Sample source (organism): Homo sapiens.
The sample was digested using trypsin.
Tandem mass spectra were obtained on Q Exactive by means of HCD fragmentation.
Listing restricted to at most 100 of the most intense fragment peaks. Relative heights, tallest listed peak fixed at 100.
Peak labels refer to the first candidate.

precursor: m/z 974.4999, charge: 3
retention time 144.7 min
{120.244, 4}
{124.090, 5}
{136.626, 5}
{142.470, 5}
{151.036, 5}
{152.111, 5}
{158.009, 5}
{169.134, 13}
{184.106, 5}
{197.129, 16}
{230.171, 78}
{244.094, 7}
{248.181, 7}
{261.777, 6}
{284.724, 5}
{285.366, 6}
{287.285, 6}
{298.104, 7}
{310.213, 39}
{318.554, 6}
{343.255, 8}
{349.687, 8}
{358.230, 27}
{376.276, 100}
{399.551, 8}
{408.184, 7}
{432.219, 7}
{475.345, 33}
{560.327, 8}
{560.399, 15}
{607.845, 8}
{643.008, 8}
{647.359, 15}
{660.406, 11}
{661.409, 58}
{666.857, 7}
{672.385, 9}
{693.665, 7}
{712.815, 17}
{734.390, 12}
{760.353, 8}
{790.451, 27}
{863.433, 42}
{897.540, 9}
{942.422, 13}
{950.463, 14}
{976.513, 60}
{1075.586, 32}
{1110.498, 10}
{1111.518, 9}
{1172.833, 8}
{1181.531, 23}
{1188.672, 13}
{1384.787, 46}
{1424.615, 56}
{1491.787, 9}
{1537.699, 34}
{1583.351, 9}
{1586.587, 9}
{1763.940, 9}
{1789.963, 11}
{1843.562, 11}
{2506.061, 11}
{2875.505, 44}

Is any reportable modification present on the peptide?
Yes. Modification list: a TMT 6/10/11-plex tag on the N-terminus, carbamidomethylation on C9 and a TMT 6/10/11-plex tag on K24.

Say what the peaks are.
y(1) +K(tmt) = 376.276, y(2) +V = 475.345, y(4) +GE = 661.409, y(5) +E = 790.451, y(7) +GE = 976.513, y(8) +V = 1075.586, y(9) +L = 1188.672, y(11) +PV = 1384.787, b(4) = 560.327, b(5) +S = 647.359, b(6) +S = 734.390, b(7) +E = 863.433, b(8) +S = 950.463, b(9) +C(cam) = 1110.498, b(10) +A = 1181.531, b(12) +QD = 1424.615, b(13) +L = 1537.699, int PV-CO = 169.134, int PV = 197.129, int QD = 244.094, int LPV = 310.213, cleaved tag = 230.171

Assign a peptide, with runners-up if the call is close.
(tmt)-VGSSSSESC(cam)AQDLPVLVGEEGEVK(tmt)
How sure: 99%
Not ruled out: none